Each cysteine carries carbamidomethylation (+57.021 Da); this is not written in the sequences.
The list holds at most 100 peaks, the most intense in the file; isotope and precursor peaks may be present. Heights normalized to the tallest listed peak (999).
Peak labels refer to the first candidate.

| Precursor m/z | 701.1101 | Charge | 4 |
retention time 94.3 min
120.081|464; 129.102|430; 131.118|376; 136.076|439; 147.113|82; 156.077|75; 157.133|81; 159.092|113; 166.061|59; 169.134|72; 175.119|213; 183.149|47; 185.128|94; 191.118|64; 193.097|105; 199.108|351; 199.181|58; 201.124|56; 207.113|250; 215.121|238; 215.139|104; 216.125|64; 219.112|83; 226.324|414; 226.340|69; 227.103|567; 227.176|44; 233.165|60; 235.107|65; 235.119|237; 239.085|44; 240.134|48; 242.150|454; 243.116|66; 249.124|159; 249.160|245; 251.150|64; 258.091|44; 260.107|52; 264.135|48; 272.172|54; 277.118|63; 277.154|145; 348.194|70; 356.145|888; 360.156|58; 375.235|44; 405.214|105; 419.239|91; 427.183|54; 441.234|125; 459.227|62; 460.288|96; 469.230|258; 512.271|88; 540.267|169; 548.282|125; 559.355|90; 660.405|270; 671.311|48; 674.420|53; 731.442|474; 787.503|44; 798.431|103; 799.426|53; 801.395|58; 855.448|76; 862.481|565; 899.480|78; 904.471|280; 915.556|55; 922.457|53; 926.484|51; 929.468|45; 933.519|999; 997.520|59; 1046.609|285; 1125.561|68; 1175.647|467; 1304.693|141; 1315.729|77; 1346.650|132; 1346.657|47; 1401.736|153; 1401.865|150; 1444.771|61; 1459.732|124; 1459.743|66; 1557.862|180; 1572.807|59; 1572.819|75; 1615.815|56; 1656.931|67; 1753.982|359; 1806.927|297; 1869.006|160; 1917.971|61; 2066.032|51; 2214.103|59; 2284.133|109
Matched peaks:
imm F: 120.081
b2: 242.150
imm Y: 136.076
y15: 1806.927
y1: 175.119
y11: 1346.650
y4: 548.282
y7-18^2: 441.234
y12: 1459.732
y19: 2284.133
b3: 405.214
y6: 798.431
y3: 419.239
y7: 899.480
y14^2: 855.448
y13: 1572.819
int. YLA: 348.194
y16-17: 1917.971
y2: 272.172
y17: 2066.032
Likeliest peptide: LQYLAFMQPHLLGNEFTHLEFPR (prob. 0.99)
Modified residues: none
Calculated mass: 2800.4159 Da
Share of listed intensity explained: 20%
Bond coverage: 15 of 22
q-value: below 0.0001
Protein's organism: Rattus norvegicus
Precursor neutral mass: 2800.411 Da
Residues whose order the peaks leave open: L1-Q2, A5-F6, M7-Q8, G13-F16, H18-L19

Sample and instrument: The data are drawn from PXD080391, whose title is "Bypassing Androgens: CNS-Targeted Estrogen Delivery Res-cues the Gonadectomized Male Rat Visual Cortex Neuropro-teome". organism=Rattus norvegicus. Visual cortex homogenized in 8 M urea, reduced, alkylated, trypsin digested, C18 cleanup; nanoLC on PepMap Neo C18 with Orbitrap Exploris 480, positive mode, DDA (90 min gradient) and DIA (60 min, variable 8 m/z windows). The sample: strain: Brown Norway; material: visual cortex; treatment: orchiectomy. Enzyme: trypsin. For these measurements the instrument was Orbitrap Exploris 480.